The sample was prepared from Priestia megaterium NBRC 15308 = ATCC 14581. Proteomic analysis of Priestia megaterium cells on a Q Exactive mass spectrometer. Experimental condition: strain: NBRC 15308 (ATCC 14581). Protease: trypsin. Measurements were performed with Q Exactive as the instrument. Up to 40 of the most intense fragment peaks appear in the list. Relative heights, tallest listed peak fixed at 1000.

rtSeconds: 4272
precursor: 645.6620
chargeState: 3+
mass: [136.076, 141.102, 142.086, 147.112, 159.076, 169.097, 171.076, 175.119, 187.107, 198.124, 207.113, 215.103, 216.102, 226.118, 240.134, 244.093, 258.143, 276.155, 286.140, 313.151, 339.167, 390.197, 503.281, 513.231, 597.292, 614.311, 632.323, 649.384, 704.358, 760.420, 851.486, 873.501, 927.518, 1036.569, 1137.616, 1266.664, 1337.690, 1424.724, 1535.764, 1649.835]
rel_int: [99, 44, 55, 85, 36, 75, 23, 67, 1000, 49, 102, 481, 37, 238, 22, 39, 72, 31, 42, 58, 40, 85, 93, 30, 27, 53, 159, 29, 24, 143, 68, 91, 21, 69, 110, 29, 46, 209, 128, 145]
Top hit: DVAPQSAETYLKELNEK (almost certain, 99%)
Modifications: none | Molecular formula: C84H135N21O31 | Precursor mass error: +0.5 ppm | Backbone bonds with an ion: 14 of 16 | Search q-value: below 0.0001 | Protein: 2,3-bisphosphoglycerate-independent phosphoglycerate mutase (gpmI, A0A0B6A9S2) | Species: Priestia megaterium | Neutral mass: 1933.964 Da
Explained peaks: immonium Y = 136.076, internal AP-CO = 141.102, y1 = 147.112, internal SA = 159.076, internal AP = 169.097, a2 = 187.107, internal PQ-CO = 198.124, b2 = 215.103, internal PQ = 226.118, internal NE = 244.093, a3 = 258.143, y2 = 276.155, b3 = 286.140, internal PQS = 313.151, y3 = 390.197, y4 = 503.281, internal PQSAE = 513.231, y5-H2O = 614.311, y5 = 632.323, y12-NH3 2+ = 704.358, y6 = 760.420, y7 = 873.501, y8 = 1036.569, y9 = 1137.616, y10 = 1266.664, y11 = 1337.690, y12 = 1424.724, y13-NH3 = 1535.764, y14 = 1649.835